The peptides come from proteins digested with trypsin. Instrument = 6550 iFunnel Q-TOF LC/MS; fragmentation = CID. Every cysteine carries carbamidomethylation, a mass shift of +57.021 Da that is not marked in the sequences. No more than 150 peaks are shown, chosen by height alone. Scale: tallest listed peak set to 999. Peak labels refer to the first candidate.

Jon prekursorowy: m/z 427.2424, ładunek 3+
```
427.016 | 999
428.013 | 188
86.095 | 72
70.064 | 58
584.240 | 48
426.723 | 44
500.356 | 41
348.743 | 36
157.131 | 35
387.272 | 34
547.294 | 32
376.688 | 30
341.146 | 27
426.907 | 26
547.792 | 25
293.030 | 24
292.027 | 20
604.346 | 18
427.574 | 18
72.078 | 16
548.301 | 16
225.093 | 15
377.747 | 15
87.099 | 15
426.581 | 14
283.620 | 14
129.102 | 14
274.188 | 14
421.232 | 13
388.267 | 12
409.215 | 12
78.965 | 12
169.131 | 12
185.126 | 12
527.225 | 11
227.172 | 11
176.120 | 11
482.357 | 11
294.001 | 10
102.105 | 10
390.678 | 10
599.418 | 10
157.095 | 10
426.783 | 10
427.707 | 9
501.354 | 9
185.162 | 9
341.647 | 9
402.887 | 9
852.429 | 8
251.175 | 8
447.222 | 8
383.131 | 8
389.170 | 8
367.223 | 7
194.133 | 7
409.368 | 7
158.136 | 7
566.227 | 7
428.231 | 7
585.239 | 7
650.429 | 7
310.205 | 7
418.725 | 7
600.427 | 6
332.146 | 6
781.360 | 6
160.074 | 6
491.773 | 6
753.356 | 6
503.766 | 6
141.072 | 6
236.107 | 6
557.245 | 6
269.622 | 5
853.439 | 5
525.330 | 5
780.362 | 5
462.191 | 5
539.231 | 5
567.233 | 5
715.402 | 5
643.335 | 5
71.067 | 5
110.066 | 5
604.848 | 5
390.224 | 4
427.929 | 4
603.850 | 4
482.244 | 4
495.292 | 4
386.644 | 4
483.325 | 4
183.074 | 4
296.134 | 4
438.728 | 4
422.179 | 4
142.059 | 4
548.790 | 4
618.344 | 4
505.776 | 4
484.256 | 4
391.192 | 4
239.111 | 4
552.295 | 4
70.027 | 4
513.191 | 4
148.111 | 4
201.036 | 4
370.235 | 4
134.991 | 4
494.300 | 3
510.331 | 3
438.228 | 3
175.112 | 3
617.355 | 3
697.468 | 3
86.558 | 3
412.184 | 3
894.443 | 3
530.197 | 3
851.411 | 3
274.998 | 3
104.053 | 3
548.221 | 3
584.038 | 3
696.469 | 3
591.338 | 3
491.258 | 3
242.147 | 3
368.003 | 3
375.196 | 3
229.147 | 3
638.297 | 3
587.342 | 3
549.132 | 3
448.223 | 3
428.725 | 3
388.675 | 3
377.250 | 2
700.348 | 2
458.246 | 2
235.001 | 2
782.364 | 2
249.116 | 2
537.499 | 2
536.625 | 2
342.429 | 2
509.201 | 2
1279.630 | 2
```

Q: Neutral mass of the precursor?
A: From (m/z − 1.00728) × 3 we get 1278.705 Da.

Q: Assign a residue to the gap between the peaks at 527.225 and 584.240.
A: The observed gap, 57.015, agrees with the residue mass of glycine (G), 57.021.

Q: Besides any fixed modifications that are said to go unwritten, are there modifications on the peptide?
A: None.

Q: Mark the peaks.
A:
P immonium: 70.064
P immonium 13C: 71.067
V immonium: 72.078
L/I immonium: 86.095
L/I immonium 13C: 87.099
b2: 225.093
y2: 274.188
b7-H2O++: 283.620
b3: 296.134
b8-H2O++: 332.146
b8++: 341.146
b8++ 13C: 341.647
y6++: 348.743
y7++: 377.250
y3: 387.272
b9++: 390.678
precursor-H2O+++: 421.232
b5-H2O: 422.179
b10-H2O++: 438.228
b10++: 447.222
y4-NH3: 483.325
y4: 500.356
b11++: 503.766
b6-H2O: 509.201
b6: 527.225
b7-H2O: 566.227
b7-H2O 13C: 567.233
b7: 584.240
b7 13C: 585.239
y5: 599.418
y5 13C: 600.427
y6: 696.469
b9: 780.362

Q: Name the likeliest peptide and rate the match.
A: SHAGSSGPVIIVR
Match confidence: 99%

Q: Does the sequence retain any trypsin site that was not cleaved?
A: No missed sites.

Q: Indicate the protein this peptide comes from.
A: C2H2-type domain-containing protein (L484_022506, W9QUS4, Morus notabilis), residues 388 to 400.